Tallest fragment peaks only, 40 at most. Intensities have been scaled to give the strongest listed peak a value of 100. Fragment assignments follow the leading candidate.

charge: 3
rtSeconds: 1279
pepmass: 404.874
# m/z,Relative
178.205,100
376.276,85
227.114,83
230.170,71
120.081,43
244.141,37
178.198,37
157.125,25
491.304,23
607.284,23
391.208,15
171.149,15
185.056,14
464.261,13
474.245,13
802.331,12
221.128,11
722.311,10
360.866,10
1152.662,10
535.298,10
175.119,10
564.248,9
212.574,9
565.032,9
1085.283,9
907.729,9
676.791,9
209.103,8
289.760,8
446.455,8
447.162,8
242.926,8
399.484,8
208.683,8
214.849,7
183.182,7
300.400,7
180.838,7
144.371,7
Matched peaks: 376.276 y1 +K[TMT6plex], 491.304 y2 +D, 244.141 b2 +SR, 391.208 b3 +F, 607.284 b5 +TD, 722.311 b6 +D, 227.114 b2-NH3, 474.245 b4-H2O, 120.081 immonium F, 230.170 cleaved tag
First choice: SRFTDDDK[TMT6plex]
Reliability: 99%
Alternatives: none
Chemical formula: C48[13C]4H82N13[15N]O19
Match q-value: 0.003
Source protein: Rho GDP-dissociation inhibitor 1 (Arhgdia, Q99PT1)
Protein's organism: Mus musculus
Residues the ladder does not order: S1-R2, T4-D5

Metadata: Species of origin: Mus musculus. Digestion: trypsin. Acquisition details: instrument Orbitrap Fusion Lumos, fragmentation HCD.